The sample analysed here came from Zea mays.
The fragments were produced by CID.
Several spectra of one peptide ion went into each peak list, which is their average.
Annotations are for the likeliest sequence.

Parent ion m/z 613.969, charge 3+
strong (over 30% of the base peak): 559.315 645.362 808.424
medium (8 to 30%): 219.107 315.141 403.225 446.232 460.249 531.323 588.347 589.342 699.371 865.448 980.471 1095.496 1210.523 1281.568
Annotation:
588.347,y5
645.362,y6
808.424,y7
865.448,y8
980.471,y9
1095.496,y10
1210.523,y11
1281.568,y12
219.107,b2
403.225,b4
460.249,b5
559.315,b6
531.323,a6
315.141,GWA internal
589.342,y5 M+1
Call: AFIAGVADDN(+0.98)GYGWAIAK (prob. 99%)
Modified residues: deamidation on N10
Calculated mass: 1838.8839 Da
Bonds covered: 11 of 17
Order not shown by the fragments: A1-F2, I3-A4, W14-K18